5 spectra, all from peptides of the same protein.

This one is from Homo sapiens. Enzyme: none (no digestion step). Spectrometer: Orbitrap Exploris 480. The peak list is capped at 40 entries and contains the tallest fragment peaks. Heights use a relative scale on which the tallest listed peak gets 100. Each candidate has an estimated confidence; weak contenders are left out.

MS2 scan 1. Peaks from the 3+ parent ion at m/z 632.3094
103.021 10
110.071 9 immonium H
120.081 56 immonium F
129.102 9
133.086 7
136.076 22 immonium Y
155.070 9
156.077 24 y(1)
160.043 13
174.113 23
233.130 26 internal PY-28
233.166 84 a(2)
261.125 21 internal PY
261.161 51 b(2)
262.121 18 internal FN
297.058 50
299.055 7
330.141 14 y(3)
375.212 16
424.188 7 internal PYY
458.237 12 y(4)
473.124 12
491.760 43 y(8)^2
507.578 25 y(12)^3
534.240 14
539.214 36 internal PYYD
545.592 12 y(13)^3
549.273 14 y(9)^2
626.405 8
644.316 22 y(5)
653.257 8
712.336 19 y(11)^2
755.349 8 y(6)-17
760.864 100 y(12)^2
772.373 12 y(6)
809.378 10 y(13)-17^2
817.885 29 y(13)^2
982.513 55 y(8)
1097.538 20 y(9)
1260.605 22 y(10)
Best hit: LFNPYYDPLQWKSSH - 0.99

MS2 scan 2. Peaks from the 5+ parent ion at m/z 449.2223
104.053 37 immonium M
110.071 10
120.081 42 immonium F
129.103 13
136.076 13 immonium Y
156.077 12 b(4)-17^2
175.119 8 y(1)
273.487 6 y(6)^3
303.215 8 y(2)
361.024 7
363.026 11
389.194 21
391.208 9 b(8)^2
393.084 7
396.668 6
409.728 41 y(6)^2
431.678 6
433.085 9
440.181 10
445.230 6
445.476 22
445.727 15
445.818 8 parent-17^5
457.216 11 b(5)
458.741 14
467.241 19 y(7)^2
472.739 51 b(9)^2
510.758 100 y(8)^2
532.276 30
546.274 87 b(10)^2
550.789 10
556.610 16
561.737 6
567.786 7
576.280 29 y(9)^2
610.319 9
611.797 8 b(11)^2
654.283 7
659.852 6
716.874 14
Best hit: GRGGEPRAYFMSDTREEKR - 0.99

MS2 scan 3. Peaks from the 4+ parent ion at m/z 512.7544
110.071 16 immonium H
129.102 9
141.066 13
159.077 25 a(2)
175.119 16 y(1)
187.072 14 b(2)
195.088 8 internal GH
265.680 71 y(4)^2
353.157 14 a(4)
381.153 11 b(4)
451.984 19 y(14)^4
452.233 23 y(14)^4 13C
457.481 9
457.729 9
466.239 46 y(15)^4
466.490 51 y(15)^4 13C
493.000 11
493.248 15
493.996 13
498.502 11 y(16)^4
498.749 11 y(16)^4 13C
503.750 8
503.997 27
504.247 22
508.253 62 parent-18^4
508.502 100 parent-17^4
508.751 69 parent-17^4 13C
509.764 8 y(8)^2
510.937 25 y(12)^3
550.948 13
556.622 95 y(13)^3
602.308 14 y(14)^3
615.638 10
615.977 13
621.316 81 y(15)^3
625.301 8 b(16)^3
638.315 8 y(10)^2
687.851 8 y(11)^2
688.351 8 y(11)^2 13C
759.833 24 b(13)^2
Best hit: GEGHHRVQENQMDKARR - 0.99

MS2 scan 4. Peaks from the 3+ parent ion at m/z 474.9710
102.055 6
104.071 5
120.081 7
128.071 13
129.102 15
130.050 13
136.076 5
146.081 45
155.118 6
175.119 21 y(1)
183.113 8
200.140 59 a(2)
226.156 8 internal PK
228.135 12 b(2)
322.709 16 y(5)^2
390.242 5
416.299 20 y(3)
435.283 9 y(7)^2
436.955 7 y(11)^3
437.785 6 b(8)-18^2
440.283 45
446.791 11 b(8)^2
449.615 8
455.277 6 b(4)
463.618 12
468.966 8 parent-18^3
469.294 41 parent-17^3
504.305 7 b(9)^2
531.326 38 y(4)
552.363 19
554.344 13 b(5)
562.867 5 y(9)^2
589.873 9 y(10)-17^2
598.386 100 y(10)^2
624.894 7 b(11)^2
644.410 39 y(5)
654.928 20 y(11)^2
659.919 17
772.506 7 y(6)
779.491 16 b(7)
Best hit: NLARVPKLDLKR - 0.99

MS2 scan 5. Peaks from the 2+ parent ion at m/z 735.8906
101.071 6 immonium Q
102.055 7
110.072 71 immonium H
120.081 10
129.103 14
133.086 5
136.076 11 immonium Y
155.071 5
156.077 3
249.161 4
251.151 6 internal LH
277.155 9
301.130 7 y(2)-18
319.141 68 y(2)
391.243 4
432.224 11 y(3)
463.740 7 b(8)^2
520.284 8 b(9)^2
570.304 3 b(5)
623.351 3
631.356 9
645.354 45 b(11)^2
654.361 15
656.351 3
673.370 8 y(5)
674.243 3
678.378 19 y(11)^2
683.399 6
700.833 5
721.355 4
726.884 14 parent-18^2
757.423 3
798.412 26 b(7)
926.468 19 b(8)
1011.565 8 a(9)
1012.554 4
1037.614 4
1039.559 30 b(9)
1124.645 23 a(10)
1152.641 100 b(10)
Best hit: DRVAQLDQLLHY - 0.99

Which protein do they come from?
Secretogranin-1 (CHGB, P05060).

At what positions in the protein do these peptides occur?
GRGGEPRAYFMSDTREEKR (421-439), GEGHHRVQENQMDKARR (442-458), LFNPYYDPLQWKSSH (521-535), NLARVPKLDLKR (588-599), DRVAQLDQLLHY (602-613).

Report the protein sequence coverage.
The protein has 677 residues and they cover 75 of them (11%).